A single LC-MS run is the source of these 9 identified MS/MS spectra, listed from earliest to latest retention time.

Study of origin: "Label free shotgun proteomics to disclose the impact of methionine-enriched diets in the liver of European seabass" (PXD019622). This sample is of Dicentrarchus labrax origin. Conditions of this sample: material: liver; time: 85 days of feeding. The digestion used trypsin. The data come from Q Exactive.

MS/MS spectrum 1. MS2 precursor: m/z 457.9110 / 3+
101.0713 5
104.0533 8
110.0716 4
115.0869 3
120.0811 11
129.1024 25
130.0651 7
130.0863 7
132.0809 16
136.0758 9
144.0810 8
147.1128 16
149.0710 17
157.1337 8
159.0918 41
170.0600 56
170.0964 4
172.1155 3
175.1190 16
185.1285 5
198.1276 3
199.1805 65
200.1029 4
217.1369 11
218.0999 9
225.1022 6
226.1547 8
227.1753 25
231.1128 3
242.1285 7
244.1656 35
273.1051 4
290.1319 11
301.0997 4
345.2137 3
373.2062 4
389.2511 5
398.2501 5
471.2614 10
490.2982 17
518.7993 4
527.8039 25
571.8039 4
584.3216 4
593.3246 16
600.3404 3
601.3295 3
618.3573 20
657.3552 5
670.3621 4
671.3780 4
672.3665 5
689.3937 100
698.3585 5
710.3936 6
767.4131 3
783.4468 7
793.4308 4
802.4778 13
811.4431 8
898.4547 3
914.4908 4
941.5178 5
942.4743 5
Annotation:
| m/z | ion |
|---|---|
| 147.1128 | y1 |
| 244.1656 | y2 |
| 345.2137 | y3 |
| 657.3552 | y6 |
| 941.5178 | y9 |
| 471.2614 | y9++ |
| 527.8039 | y10++ |
| 593.3246 | y11++ |
| 129.1024 | y1-H2O |
| 130.0863 | y1-NH3 |
| 226.1547 | y2-H2O |
| 518.7993 | y10-H2O++ |
| 584.3216 | y11-H2O++ |
| 290.1319 | a2 |
| 398.2501 | int LAGR |
| 101.0713 | imm Q |
| 104.0533 | imm M |
| 159.0918 | imm W |
Best match: WMLAGRPSQTPK (99%)
Elemental formula: C61H98N18O16S
Bond coverage: 7 of 11

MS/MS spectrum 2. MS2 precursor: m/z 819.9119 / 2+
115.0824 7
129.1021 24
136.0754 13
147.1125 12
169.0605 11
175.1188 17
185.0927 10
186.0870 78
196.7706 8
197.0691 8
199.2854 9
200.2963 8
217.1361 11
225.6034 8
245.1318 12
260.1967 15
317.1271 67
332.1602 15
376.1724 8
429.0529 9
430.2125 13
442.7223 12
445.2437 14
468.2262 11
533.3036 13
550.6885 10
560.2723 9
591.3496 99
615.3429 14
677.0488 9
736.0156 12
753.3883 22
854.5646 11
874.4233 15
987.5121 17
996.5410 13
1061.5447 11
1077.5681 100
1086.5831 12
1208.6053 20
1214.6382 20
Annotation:
| m/z | ion |
|---|---|
| 175.1188 | y1 |
| 615.3429 | y5 |
| 874.4233 | y8 |
| 987.5121 | y9 |
| 1086.5831 | y10 |
| 1214.6382 | y11 |
| 129.1021 | a2 |
Best match: GVMHQVLSGDTEPLR (90%)
Elemental formula: C69H115N21O23S
Bond coverage: 6 of 14
Probably co-isolated: GQMLMPNIGYGSNKK (2+), giving y1 147.1125, b2 186.0870, b3 317.1271, b4 430.2125, y5 533.3036, y7 753.3883, y10 1077.5681, y11 1208.6053

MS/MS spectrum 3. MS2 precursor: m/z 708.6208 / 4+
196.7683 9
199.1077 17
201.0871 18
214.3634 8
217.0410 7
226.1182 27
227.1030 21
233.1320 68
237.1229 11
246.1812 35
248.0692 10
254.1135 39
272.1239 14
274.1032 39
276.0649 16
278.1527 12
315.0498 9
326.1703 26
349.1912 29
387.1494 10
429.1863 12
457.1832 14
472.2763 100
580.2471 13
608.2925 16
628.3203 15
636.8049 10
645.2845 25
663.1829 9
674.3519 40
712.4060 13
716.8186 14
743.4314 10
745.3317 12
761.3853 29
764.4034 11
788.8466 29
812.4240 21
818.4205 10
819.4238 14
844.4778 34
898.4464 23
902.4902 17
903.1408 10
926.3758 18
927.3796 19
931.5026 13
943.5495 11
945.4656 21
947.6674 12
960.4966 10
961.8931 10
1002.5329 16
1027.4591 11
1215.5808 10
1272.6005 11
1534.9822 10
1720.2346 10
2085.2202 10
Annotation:
| m/z | ion |
|---|---|
| 246.1812 | y2 |
| 472.2763 | y4 |
| 743.4314 | y7 |
| 844.4778 | y8 |
| 943.5495 | y9 |
| 902.4902 | y16++ |
| 580.2471 | b5 |
| 233.1320 | a2 |
| 326.1703 | int VPE |
| 429.1863 | int HQY |
| 457.1832 | int GFDH |
Best match: M(ox)IGFDHPTIPVHHQYVVTATVPEVK (90%)
Elemental formula: C130H199N33O36S
Bond coverage: 7 of 24

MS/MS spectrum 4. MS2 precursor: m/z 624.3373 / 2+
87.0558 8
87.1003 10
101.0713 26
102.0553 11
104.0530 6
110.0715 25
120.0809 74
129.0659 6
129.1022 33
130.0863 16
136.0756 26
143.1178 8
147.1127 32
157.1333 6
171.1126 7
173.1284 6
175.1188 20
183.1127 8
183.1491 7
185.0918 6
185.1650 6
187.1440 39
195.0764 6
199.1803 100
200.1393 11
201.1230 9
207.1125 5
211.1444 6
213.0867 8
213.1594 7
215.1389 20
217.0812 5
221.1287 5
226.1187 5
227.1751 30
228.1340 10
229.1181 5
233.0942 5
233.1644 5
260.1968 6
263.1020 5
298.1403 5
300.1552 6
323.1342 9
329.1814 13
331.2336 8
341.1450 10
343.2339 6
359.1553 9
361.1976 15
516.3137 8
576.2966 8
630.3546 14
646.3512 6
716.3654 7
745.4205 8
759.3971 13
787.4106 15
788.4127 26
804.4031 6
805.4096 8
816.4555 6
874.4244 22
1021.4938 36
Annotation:
| m/z | ion |
|---|---|
| 147.1127 | y1 |
| 260.1968 | y2 |
| 331.2336 | y3 |
| 516.3137 | y5 |
| 630.3546 | y6 |
| 759.3971 | y7 |
| 874.4244 | y8 |
| 1021.4938 | y9 |
| 227.1751 | b2 |
| 129.1022 | y1-H2O |
| 130.0863 | y1-NH3 |
| 199.1803 | a2 |
| 87.0558 | imm N |
| 101.0713 | imm Q |
| 102.0553 | imm E |
| 120.0809 | imm F |
Best match: LLFDENGQALK (99%)
Elemental formula: C56H90N14O18
Bond coverage: 8 of 10

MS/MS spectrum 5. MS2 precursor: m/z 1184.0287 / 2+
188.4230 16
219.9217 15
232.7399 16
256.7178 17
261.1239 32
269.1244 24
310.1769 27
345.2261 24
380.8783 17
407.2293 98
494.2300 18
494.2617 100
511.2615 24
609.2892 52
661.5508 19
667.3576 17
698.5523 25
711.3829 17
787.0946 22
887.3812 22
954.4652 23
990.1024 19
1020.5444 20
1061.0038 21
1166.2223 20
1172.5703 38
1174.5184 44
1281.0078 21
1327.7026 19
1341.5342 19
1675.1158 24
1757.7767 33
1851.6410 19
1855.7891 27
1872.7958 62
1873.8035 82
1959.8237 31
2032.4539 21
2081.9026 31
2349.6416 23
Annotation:
| m/z | ion |
|---|---|
| 310.1769 | y2 |
| 407.2293 | y3 |
| 494.2617 | y4 |
| 609.2892 | y5 |
| 887.3812 | y7 |
| 1855.7891 | y16 |
| 511.2615 | b4 |
| 711.3829 | b6 |
| 954.4652 | b9 |
| 1172.5703 | b11 |
| 1757.7767 | b15 |
| 1872.7958 | b16 |
| 1959.8237 | b17 |
| 269.1244 | b2-NH3 |
| 1174.5184 | prec-H2O++ |
| 261.1239 | int PY |
| 1873.8035 | b16 iso1 |
Best match: ERPQTVGGEAFFC(cam)YDDSPYK with an M+1 precursor (90%)
Elemental formula: C105H148N26O35S
Bond coverage: 9 of 19

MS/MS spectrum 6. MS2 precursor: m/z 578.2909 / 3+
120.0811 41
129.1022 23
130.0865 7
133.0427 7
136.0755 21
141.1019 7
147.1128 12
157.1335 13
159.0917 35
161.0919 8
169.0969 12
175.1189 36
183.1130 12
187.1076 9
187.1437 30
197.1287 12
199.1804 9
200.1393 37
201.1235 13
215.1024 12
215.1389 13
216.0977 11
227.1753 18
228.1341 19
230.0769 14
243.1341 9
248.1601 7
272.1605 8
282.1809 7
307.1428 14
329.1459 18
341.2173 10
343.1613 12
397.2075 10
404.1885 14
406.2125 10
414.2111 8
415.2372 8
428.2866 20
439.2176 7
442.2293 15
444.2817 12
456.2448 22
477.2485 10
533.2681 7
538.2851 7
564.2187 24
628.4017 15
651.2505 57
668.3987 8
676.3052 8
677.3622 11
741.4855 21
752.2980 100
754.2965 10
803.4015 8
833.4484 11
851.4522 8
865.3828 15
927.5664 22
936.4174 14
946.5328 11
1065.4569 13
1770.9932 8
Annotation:
| m/z | ion |
|---|---|
| 175.1189 | y1 |
| 404.1885 | y3 |
| 564.2187 | y4 |
| 651.2505 | y5 |
| 752.2980 | y6 |
| 865.3828 | y7 |
| 936.4174 | y8 |
| 1065.4569 | y9 |
| 215.1024 | b2 |
| 329.1459 | b3 |
| 442.2293 | b4 |
| 668.3987 | b6 |
| 538.2851 | b5-NH3 |
| 851.4522 | b8-NH3 |
| 187.1076 | a2 |
| 341.2173 | int NIL |
| 343.1613 | int DNI |
| 456.2448 | int DNIL |
| 133.0427 | imm C(cam) |
Best match: VDNILIEAITSC(cam)NDR (99%)
Elemental formula: C71H121N21O27S
Bond coverage: 11 of 14

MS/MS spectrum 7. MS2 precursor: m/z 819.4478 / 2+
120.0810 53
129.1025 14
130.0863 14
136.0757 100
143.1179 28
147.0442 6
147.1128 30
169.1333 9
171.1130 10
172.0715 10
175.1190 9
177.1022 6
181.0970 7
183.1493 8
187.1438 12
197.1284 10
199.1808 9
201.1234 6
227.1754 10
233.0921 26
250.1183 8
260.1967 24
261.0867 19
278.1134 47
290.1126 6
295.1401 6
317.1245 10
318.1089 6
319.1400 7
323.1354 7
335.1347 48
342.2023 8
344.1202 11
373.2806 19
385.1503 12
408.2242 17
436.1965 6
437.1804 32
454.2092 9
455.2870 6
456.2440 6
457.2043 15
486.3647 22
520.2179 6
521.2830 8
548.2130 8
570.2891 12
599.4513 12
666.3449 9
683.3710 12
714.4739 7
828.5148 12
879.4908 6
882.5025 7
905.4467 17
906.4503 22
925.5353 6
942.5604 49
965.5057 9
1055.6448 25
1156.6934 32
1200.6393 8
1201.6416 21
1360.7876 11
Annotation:
| m/z | ion |
|---|---|
| 147.1128 | y1 |
| 260.1967 | y2 |
| 373.2806 | y3 |
| 486.3647 | y4 |
| 599.4513 | y5 |
| 714.4739 | y6 |
| 828.5148 | y7 |
| 942.5604 | y8 |
| 1055.6448 | y9 |
| 1156.6934 | y10 |
| 1360.7876 | y12 |
| 278.1134 | b2 |
| 335.1347 | b3 |
| 129.1025 | y1-H2O |
| 130.0863 | y1-NH3 |
| 925.5353 | y8-NH3 |
| 261.0867 | b2-NH3 |
| 317.1245 | b3-H2O |
| 318.1089 | b3-NH3 |
| 250.1183 | a2 |
| 172.0715 | int NG |
| 199.1808 | int IL-CO |
| 227.1754 | int IL |
| 319.1400 | int NGF |
| 342.2023 | int DIL |
| 344.1202 | int NND |
| 455.2870 | int DILL |
| 456.2440 | int NDIL |
| 457.2043 | int INND |
| 120.0810 | imm F |
| 136.0757 | imm Y |
Best match: YNGFTINNDILLIK (99%)
Elemental formula: C76H120N18O22
Bond coverage: 12 of 13

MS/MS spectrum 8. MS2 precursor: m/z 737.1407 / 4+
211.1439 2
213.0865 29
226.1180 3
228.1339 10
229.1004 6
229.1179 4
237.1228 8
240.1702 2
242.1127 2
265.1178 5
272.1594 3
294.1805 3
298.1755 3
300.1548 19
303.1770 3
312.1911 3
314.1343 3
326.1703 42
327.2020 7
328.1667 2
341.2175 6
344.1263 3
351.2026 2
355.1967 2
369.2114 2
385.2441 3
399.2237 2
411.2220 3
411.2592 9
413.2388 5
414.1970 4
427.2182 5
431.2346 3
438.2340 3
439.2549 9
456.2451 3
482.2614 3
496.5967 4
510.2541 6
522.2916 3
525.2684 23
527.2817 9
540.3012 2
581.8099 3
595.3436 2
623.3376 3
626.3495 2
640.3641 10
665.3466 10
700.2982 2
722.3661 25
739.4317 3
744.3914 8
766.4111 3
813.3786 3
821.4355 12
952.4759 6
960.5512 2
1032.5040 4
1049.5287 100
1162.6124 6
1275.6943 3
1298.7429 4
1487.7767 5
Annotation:
| m/z | ion |
|---|---|
| 303.1770 | y3 |
| 431.2346 | y4 |
| 665.3466 | y6 |
| 722.3661 | y7 |
| 821.4355 | y8 |
| 411.2220 | y8++ |
| 952.4759 | y9 |
| 1049.5287 | y10 |
| 525.2684 | y10++ |
| 1162.6124 | y11 |
| 581.8099 | y11++ |
| 1275.6943 | y12 |
| 1487.7767 | y14 |
| 744.3914 | y14++ |
| 496.5967 | y14+++ |
| 300.1548 | b3 |
| 413.2388 | b4 |
| 527.2817 | b5 |
| 640.3641 | b6 |
| 739.4317 | b7 |
| 1032.5040 | y10-NH3 |
| 510.2541 | b5-NH3 |
| 623.3376 | b6-NH3 |
| 272.1594 | a3 |
| 385.2441 | a4 |
| 211.1439 | int PI |
| 213.0865 | int PD |
| 228.1339 | int IN |
| 229.1004 | int PM |
| 229.1179 | int DI |
| 237.1228 | int TY-CO |
| 242.1127 | int SGP |
| 265.1178 | int TY |
| 294.1805 | int PIT-H2O |
| 312.1911 | int PIT |
| 314.1343 | int TPD |
| 326.1703 | int PDL |
| 327.2020 | int NIV |
| 328.1667 | int PMV |
| 341.2175 | int IIN |
| 355.1967 | int SGPI |
| 369.2114 | int GPIT |
| 427.2182 | int TPDL |
| 439.2549 | int PDLL |
| 456.2451 | int DIIN |
Best match: ADIINIVSGPITYTPDLLPMVGPHQGAR (90%)
Elemental formula: C132H213N35O39S
Bond coverage: 15 of 27

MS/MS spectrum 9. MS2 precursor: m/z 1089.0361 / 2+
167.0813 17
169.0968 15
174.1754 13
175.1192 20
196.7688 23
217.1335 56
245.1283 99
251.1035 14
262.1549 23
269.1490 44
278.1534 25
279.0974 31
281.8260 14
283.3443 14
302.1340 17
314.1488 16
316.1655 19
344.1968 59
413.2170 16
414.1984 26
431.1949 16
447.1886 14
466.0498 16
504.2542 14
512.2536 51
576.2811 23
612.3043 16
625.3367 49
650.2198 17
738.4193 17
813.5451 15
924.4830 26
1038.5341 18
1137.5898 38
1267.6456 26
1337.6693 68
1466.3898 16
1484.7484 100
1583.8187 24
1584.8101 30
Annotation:
| m/z | ion |
|---|---|
| 278.1534 | y2 |
| 512.2536 | y4 |
| 625.3367 | y5 |
| 738.4193 | y6 |
| 924.4830 | y8 |
| 1038.5341 | y9 |
| 1137.5898 | y10 |
| 1337.6693 | y12 |
| 1484.7484 | y13 |
| 1583.8187 | y14 |
| 279.0974 | b2 |
| 447.1886 | b4 |
| 251.1035 | a2 |
| 169.0968 | int AP |
| 217.1335 | int PF-CO |
| 245.1283 | int PF |
| 316.1655 | int APF |
| 344.1968 | int PFV |
| 414.1984 | int AEVN |
| 431.1949 | int DAPF |
| 1584.8101 | y14 iso1 |
Best match: YDAPFVFAEVNADIISFMK (99%)
Elemental formula: C103H149N21O29S
Bond coverage: 12 of 18